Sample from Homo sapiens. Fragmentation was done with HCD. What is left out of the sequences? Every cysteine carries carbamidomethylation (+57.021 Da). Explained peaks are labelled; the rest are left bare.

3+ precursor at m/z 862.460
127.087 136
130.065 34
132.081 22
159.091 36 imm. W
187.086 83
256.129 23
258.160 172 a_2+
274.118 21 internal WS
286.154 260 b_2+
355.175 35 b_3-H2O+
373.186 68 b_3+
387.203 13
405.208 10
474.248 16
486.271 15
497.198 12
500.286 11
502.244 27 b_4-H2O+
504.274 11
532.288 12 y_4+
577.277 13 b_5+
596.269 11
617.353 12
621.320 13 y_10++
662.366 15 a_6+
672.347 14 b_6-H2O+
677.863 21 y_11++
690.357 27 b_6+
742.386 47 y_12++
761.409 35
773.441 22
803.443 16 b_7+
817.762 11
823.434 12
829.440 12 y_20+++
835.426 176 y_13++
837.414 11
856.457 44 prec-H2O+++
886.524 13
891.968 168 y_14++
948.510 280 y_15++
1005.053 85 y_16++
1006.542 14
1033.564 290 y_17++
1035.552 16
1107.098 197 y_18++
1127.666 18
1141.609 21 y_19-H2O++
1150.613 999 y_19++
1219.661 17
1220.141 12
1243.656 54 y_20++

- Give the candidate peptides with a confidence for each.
  #1 VWSFGILLWEIYSFGRVPYPR - confident, 99%